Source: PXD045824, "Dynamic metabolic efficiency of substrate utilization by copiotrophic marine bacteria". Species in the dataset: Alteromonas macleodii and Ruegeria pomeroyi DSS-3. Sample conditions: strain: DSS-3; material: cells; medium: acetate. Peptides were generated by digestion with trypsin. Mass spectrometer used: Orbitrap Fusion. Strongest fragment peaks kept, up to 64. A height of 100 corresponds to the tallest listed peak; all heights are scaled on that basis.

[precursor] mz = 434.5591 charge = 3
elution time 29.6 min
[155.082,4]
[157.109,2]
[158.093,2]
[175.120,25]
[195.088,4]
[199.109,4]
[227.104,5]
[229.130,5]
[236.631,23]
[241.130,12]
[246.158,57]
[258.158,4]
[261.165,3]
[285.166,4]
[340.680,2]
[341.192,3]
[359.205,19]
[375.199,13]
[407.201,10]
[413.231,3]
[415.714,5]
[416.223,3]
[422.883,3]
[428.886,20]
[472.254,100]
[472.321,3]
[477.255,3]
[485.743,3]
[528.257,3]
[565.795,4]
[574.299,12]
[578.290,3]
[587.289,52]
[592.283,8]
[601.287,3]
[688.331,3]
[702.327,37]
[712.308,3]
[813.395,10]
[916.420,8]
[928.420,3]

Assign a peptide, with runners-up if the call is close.
KTRPMTDPEAR
Reliability: confident

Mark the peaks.
y1-18 157.11
y1-17 158.09
y1 175.12
PE-28 internal 199.11
PE internal 227.10
y2-17 229.13
y4^2 236.63
y2 246.16
TR internal 258.16
y3 375.20
b7-17^2 407.20
b7^2 415.71
prec-17^3 428.89
y4 472.25
y9-17^2 528.26
y10-18^2 578.29
y5 587.29
y6 688.33
b7-17 813.40
y8 916.42

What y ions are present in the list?
y1, y2, y3, y4, y5, y6 and y8.

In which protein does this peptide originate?
DnaJ domain protein (SPO2850, Q5LPJ8, Ruegeria pomeroyi), residues 100 to 110.